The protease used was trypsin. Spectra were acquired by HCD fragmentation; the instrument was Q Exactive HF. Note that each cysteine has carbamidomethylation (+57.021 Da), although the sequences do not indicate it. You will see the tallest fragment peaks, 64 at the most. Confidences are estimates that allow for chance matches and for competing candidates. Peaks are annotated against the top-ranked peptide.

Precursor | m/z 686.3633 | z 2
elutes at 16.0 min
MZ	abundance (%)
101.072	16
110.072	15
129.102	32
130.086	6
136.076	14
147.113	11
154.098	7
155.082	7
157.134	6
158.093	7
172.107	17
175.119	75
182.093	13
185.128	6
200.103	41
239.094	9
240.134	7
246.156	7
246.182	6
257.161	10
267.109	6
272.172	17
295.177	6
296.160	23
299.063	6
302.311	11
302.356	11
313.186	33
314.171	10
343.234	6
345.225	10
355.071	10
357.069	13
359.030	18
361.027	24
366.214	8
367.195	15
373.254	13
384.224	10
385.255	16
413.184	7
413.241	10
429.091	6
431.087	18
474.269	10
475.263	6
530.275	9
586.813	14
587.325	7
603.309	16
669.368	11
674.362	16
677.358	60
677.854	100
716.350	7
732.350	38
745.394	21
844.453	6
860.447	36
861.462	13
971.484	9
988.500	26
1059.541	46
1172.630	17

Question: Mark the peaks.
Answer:
101.072 a1
157.134 int. AL-CO
158.093 y1-NH3
172.107 a2
175.119 y1
182.093 b2-H2O
185.128 int. AL
200.103 b2
246.156 y2
257.161 int. QK
295.177 b3-H2O
296.160 b3-NH3
313.186 b3
345.225 y3
366.214 b4-H2O
367.195 b4-NH3
384.224 b4
474.269 y4
530.275 y9++
586.813 y10++
603.309 y5
677.358 precursor-H2O++
677.854 precursor-NH3++
732.350 y6
860.447 y7
971.484 y8-NH3
988.500 y8
1059.541 y9
1172.630 y10

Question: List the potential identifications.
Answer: QALAQKEEEVAR
Assignment confidence: 99%